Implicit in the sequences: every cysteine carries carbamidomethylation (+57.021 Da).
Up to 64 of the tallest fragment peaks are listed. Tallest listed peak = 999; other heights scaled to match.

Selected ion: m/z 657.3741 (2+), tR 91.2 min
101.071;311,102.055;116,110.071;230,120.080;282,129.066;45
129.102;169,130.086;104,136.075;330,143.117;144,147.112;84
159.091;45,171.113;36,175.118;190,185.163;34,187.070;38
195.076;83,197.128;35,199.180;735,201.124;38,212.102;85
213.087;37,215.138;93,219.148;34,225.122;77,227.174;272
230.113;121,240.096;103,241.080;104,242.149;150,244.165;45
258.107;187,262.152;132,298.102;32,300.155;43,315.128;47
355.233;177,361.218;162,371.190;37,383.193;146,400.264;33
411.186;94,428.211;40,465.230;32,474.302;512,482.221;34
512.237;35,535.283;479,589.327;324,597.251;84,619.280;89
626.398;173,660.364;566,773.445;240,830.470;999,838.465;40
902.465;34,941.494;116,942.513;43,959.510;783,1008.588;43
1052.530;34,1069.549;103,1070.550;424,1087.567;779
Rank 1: IIQEGLADIVSR
Confidence: 99%
Modifications: none | Calculated monoisotopic mass: 1312.7351 Da | Precursor error: -1.1 ppm | Explained intensity: 74% | Bond coverage: 10 of 11 | Measured neutral mass: 1312.734 Da
Peak identities: immonium Q at 101.071; immonium E at 102.055; internal GL-CO at 143.117; internal GL at 171.113; y(1) at 175.118; internal EG at 187.070; a(2) at 199.180; b(2) at 227.174; internal QE-CO at 230.113; internal QE-H2O at 240.096; internal IQ at 242.149; internal QE at 258.107; y(2) at 262.152; internal EGL at 300.155; internal QEG at 315.128; b(3) at 355.233; y(3) at 361.218; internal IQE at 371.190; internal IQEG at 428.211; y(4) at 474.302; y(10)-H2O^2+ at 535.283; y(5) at 589.327; y(6) at 660.364; y(7) at 773.445; y(8) at 830.470; y(9)-H2O at 941.494; y(9) at 959.510; y(10)-H2O at 1069.549; y(10)-NH3 at 1070.550; y(10) at 1087.567

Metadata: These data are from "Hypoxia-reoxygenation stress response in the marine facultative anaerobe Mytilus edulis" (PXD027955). The sample was obtained from Mytilus edulis. Recorded for this sample: material: digestive gland mitochondria; extract: phosphoprotein enrichment; treatment: normoxic control. Enzyme used for proteolysis: trypsin. MS used: Q Exactive.